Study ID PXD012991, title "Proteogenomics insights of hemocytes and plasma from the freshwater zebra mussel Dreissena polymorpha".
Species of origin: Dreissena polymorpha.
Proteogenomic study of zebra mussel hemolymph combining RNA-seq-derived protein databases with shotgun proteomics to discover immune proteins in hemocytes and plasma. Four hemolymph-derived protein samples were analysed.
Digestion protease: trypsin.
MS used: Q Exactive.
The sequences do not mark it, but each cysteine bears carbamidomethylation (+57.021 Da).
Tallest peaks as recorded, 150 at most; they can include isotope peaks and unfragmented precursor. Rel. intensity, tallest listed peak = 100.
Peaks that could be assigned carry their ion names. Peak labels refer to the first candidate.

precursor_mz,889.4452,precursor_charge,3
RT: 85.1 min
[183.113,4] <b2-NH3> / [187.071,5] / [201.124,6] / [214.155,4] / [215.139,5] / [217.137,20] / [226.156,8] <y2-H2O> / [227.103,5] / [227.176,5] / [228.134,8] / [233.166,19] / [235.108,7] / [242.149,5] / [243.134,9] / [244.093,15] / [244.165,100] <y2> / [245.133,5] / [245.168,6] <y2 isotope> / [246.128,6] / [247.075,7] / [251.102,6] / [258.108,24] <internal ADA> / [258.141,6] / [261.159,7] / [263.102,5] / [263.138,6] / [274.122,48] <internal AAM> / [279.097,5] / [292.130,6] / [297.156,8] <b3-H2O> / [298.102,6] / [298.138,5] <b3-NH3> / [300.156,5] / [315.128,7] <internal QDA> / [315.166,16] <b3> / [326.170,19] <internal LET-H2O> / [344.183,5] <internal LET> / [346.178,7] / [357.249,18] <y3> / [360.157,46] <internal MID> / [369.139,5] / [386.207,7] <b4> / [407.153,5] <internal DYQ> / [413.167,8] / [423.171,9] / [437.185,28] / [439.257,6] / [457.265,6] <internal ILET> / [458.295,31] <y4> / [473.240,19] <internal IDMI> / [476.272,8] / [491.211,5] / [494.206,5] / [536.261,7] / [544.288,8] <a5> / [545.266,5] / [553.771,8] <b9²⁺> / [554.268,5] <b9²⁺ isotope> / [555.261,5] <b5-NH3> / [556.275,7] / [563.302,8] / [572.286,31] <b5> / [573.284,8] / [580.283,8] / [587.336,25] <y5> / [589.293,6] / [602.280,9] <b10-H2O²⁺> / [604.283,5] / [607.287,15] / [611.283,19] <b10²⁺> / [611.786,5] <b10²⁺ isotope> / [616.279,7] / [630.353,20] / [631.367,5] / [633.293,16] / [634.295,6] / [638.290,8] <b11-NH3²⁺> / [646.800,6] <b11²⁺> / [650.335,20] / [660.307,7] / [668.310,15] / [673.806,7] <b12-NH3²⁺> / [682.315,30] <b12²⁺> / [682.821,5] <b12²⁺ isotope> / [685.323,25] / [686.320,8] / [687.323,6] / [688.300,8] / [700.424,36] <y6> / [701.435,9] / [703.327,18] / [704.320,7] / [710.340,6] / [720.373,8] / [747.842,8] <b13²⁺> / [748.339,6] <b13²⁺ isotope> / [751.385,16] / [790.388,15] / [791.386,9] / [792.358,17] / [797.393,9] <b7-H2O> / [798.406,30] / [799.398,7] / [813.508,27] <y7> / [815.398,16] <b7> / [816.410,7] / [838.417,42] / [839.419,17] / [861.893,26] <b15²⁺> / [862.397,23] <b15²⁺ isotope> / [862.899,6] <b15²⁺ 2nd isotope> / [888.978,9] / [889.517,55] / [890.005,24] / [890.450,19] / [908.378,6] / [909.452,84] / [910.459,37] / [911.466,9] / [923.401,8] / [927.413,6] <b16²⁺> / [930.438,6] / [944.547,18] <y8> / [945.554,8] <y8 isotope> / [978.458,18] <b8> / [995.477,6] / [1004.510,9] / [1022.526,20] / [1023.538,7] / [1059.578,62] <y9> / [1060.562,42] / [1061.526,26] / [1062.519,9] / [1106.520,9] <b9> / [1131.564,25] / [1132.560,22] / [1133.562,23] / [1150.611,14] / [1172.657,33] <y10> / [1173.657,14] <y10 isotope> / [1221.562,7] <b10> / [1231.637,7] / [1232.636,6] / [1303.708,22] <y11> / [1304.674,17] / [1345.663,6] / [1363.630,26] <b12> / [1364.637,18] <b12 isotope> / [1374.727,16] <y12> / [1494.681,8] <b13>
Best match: KADAWKDYQDAAMIDMILETLPK, high, 99%
Calculated monoisotopic mass: 2665.3132 Da | Precursor mass error: +0.2 ppm | Explained intensity: 45% | Bonds covered: 18 of 22 | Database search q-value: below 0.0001 | From protein: Band 7 domain-containing protein (DPMN_150656, A0A9D4FI36) | Protein positions: 342-364 | Precursor neutral mass: 2665.314 Da